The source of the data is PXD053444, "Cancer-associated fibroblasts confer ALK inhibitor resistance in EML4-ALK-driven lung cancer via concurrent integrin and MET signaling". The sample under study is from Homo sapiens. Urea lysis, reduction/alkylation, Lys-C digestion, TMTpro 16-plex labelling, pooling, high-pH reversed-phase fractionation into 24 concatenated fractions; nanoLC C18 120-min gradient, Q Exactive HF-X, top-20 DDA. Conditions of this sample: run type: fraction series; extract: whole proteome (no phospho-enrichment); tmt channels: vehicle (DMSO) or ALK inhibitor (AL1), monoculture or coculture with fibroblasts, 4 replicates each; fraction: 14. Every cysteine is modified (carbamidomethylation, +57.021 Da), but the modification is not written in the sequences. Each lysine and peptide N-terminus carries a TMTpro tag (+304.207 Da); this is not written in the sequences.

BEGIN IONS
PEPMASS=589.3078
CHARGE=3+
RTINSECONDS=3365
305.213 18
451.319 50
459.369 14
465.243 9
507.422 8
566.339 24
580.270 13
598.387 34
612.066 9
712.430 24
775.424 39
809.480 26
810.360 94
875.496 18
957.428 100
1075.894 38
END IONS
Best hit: CDTEFPNFK 99%
Modified residues: only the fixed ones; Explained intensity: 71%; Cleavages seen: 7 of 8; Protein match: Replication protein A 70 kDa DNA-binding subunit (RPA1, P27694); Protein positions: 503-511; Taxon: Homo sapiens; Order not fixed by the main ion series: T3-E4
Identified fragments: b5 at 957.428 | b4 at 810.360 | y1 at 451.319 | y2 at 598.387 | y4 at 809.480 | y3 at 712.430 | whole tag at 305.213 | b2 at 580.270 | b1 at 465.243